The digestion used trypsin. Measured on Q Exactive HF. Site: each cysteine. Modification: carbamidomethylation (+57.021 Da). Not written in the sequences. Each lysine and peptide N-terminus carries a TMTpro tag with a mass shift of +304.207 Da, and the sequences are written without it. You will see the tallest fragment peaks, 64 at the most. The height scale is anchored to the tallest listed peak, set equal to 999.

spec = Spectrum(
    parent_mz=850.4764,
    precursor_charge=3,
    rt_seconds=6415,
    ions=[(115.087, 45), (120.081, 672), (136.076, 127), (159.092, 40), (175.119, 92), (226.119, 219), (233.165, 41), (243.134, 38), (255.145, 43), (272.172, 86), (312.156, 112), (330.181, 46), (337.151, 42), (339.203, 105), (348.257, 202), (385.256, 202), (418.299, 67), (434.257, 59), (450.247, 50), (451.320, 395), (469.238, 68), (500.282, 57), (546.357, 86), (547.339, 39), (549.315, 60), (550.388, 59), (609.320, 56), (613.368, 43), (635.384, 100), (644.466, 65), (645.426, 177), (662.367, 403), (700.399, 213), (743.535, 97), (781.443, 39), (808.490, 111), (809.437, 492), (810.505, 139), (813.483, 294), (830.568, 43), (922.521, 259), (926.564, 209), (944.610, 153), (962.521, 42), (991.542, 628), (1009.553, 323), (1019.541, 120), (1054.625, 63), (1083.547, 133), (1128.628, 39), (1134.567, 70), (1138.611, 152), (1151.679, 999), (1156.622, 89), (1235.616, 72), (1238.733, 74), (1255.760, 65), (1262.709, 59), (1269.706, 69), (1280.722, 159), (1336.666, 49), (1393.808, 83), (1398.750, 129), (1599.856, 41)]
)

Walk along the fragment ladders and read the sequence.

Precursor m/z = 850.4764, charge = 3+, neutral mass = 2548.407 Da.

y ladder from the C-terminus, baseline water + proton = 19.018:
y1 175.119: +156.101 = R
y2 272.172: +97.053 = P
y3 385.256: +113.084 = L/I
y4 500.282: +115.026 = D
y5 613.368: +113.086 = L/I
y6 700.399: +87.031 = S
y7 813.483: +113.084 = L/I
y8 926.564: +113.081 = L/I
y9 1054.625: +128.061 = Q
y10 1151.679: +97.054 = P
y11 1280.722: +129.043 = E
y12 1393.808: +113.086 = L/I
From: last y ion; to: whole peptide (MH+); difference: 1155.61 = an open gap

b-ion series, N-terminus onward, starting at 1.007 (a proton):
b1 434.257: +433.250 = E with the terminal +304.21
b2 547.339: +113.082 = L/I
b3 662.367: +115.028 = D
b4 809.437: +147.070 = F
b5 922.521: +113.084 = L/I
b6 1009.553: +87.032 = S
b7 1156.622: +147.069 = F
b8 1269.706: +113.084 = L/I
b9 1398.750: +129.044 = E

For the matched peptide, ELDFLSFLEPQIISIDLPR, the calculated mass is 2548.411 Da. The masses do not tell L from I, so that choice is not read from the ladders.

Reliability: 0.99
Annotation: y10 at 1151.679; F immonium at 120.081; b6-H2O at 991.542; b4 at 809.437; b3 at 662.367; b6 at 1009.553; y7 at 813.483; b5 at 922.521; internal-PQ at 226.119; y6 at 700.399; y8 at 926.564; y3 at 385.256; y11 at 1280.722; b7-H2O at 1138.611; b9 at 1398.750; internal-PQI at 339.203; y1 at 175.119; b7 at 1156.622; y2 at 272.172; y12 at 1393.808; b8 at 1269.706; y9 at 1054.625; y11-H2O at 1262.709; b1 at 434.257; y4 at 500.282; y2-NH3 at 255.145; y5 at 613.368; b2 at 547.339; a7 at 1128.628; a4 at 781.443; internal-LE at 243.134